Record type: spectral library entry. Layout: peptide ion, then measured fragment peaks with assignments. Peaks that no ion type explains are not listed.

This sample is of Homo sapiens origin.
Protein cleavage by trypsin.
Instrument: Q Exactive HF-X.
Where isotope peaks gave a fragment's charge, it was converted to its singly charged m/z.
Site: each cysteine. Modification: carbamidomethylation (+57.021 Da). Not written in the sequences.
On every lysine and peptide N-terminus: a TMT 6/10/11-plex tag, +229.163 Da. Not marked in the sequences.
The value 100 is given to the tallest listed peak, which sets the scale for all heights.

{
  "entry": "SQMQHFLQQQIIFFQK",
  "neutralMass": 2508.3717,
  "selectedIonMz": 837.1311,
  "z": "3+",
  "msms": [[110.071, 100, "Imm-H"], [120.081, 34, "Imm-F"], [230.170, 66, "tag ion"], [376.276, 59, "y1"], [504.335, 24, "y2"], [651.403, 30, "y3"], [704.361, 26, "b4"], [798.473, 51, "y4"], [841.419, 72, "b5"], [911.556, 41, "y5"], [988.488, 58, "b6"], [1024.639, 19, "y6"], [1101.573, 43, "b7"], [1229.631, 43, "b8"], [1357.688, 46, "b9"], [1468.724, 10, "b10-NH3"], [1485.749, 66, "b10"], [1598.824, 23, "b11"]]
}
Confidence: 0.99